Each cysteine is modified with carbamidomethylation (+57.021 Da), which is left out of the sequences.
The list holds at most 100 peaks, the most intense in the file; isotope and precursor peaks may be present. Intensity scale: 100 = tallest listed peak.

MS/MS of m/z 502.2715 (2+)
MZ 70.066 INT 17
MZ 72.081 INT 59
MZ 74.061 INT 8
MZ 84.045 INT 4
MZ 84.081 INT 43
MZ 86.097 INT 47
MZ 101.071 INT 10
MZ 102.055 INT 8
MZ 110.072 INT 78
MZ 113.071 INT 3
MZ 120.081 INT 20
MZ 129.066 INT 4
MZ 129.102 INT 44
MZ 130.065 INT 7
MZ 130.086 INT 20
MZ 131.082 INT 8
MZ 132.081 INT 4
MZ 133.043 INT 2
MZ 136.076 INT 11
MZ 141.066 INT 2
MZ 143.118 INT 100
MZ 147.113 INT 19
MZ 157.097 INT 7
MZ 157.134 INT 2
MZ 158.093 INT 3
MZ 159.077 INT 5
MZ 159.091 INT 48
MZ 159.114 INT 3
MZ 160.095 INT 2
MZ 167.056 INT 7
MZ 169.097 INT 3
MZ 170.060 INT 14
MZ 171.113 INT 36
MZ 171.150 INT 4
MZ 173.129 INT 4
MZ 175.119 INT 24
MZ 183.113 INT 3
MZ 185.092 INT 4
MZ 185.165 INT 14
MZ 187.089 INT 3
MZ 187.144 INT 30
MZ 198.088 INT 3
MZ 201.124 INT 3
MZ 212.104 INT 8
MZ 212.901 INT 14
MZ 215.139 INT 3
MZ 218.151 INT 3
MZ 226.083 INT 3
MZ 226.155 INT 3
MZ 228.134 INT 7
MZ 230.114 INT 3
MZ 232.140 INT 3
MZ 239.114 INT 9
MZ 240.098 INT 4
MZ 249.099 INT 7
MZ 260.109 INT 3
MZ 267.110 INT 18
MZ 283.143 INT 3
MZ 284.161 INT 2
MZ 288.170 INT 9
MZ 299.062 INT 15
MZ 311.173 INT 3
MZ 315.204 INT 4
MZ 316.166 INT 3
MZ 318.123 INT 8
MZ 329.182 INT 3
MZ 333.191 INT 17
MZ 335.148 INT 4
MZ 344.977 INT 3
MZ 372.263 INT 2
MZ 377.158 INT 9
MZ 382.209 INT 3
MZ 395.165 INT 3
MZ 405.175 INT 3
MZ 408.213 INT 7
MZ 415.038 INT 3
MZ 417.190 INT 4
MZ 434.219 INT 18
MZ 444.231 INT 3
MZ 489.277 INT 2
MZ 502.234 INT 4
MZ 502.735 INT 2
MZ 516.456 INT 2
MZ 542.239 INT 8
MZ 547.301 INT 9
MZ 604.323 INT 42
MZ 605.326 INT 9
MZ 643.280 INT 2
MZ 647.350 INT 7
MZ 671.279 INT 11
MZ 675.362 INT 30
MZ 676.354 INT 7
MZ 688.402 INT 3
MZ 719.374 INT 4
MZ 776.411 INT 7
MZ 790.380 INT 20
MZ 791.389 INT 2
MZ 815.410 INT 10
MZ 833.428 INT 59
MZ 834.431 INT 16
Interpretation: AVGTAGIVCR
Confidence: 99%
PTMs: only the fixed ones; Formula: C41H74N14O13S; Mass error: +0.4 ppm; Cleavages seen: 8 of 9; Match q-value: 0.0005; Protein match: Uncharacterized protein (DPMN_012695, A0A9D4N6H0); Protein positions: 866-875; Species: Dreissena polymorpha; Measured neutral mass: 1002.528 Da; Stretches of unproven order: A1-V2
Peaks accounted for:
* 72.081 = immonium V
* 74.061 = immonium T
* 86.097 = immonium L/I
* 101.071 = internal AG-CO
* 129.066 = internal AG
* 129.102 = internal VG-CO
* 131.082 = internal GT-CO
* 133.043 = immonium C(cam)
* 141.066 = internal GT-H2O
* 143.118 = a2
* 157.097 = internal VG
* 158.093 = y1-NH3
* 159.077 = internal GT
* 171.113 = b2
* 175.119 = y1
* 212.104 = internal GTA-H2O
* 228.134 = b3
* 230.114 = internal GTA
* 311.173 = b4-H2O
* 318.123 = y2-NH3
* 329.182 = b4
* 335.148 = y2
* 382.209 = b5-H2O
* 408.213 = y8-H2O++
* 417.190 = y3-NH3
* 434.219 = y3
* 547.301 = y4
* 604.323 = y5
* 605.326 = y5 13C
* 675.362 = y6
* 776.411 = y7
* 833.428 = y8
* 834.431 = y8 13C

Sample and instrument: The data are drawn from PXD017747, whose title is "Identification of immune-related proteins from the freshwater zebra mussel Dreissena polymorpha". Source organism: Dreissena polymorpha. Protein digestion was performed with trypsin. What were the spectra measured on? Q Exactive HF.